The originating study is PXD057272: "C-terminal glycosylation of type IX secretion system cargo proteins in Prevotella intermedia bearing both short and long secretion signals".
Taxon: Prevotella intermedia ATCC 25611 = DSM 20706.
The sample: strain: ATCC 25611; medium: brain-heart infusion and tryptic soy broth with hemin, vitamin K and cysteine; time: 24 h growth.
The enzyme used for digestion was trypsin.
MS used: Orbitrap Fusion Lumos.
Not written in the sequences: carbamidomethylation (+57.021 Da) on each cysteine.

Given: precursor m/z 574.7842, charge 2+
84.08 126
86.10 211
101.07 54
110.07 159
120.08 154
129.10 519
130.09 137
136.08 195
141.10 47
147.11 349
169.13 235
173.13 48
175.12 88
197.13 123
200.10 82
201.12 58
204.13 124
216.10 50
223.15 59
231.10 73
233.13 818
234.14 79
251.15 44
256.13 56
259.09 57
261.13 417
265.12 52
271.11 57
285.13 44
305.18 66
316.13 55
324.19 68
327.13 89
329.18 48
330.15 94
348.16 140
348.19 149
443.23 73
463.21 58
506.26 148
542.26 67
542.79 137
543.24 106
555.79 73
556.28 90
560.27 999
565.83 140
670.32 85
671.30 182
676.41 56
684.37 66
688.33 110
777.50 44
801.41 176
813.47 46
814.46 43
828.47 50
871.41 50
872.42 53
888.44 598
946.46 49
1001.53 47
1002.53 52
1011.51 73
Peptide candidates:
#1 M[Oxidation]LSLQPDNSK - confident, 99%
PTMs: oxidation on M1; Calculated mass: 1147.5543 Da; Share of listed intensity explained: 70%; Bond coverage: 9 of 9; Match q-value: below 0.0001; Order not shown by the fragments: none
Peak assignments:
84.08 126 imm(K-NH3)
86.10 211 imm(L/I)
101.07 54 imm(Q)
110.07 159 ?
120.08 154 ?
129.10 519 y1-H2O
130.09 137 y1-NH3
136.08 195 ?
141.10 47 ?
147.11 349 y1
169.13 235 ?
173.13 48 int. LS-CO
175.12 88 ?
197.13 123 b2-CH4SO
200.10 82 ?
201.12 58 int. LS
204.13 124 ?
216.10 50 ?
223.15 59 ?
231.10 73 ?
233.13 818 a2
234.14 79 y2
251.15 44 ?
256.13 56 ?
259.09 57 ?
261.13 417 b2
265.12 52 ?
271.11 57 ?
285.13 44 ?
305.18 66 ?
316.13 55 ?
324.19 68 ?
327.13 89 int. PDN
329.18 48 int. SLQ
330.15 94 b3-H2O
348.16 140 b3
348.19 149 y3
443.23 73 b4-H2O
463.21 58 y4
506.26 148 ?
542.26 67 y5-H2O
542.79 137 precursor-CH4SO++
543.24 106 y5-NH3
555.79 73 ?
556.28 90 ?
560.27 999 y5
565.83 140 ?
670.32 85 y6-H2O
671.30 182 y6-NH3
676.41 56 ?
684.37 66 ?
688.33 110 y6
777.50 44 ?
801.41 176 y7
813.47 46 ?
814.46 43 ?
828.47 50 ?
871.41 50 y8-NH3
872.42 53 y8-NH3 isotope
888.44 598 y8
946.46 49 ?
1001.53 47 y9
1002.53 52 y9 isotope
1011.51 73 ?